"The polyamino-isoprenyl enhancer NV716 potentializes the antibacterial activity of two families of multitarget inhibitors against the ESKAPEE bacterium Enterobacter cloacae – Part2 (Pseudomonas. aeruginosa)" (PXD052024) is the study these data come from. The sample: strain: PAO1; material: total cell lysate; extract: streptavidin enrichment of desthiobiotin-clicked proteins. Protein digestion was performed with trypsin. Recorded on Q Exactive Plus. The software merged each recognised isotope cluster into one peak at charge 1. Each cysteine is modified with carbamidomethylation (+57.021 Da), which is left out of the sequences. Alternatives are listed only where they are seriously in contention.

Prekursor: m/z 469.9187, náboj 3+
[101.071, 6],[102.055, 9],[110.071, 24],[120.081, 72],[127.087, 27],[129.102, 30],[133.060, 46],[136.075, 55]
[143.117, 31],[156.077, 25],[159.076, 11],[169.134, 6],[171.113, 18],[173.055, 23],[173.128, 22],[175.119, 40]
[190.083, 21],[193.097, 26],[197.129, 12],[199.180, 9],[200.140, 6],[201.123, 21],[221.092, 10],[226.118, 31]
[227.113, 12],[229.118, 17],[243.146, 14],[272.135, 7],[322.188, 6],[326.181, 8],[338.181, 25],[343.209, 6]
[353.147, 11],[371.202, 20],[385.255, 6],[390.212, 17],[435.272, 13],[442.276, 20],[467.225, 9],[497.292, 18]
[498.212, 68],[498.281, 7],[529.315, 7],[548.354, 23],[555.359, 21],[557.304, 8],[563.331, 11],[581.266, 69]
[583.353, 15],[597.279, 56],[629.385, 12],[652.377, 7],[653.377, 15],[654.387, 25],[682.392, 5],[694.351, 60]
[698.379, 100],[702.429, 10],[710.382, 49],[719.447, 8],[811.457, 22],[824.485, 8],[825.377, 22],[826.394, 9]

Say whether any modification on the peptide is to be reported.
No, none to report.

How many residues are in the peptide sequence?
11 residues.

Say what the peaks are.
y1 +R: 175.119
y2 +Y: 338.181
y3 +C: 498.212
y4 +V: 597.279
b2 +RD: 272.135
b3 +V: 371.202
b5 +VI: 583.353
b6 +D: 698.379
b7 +L: 811.457
a3: 343.209
a5: 555.359
immonium Y: 136.075

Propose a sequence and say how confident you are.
{"RDVVIDLVCYR": "99%"}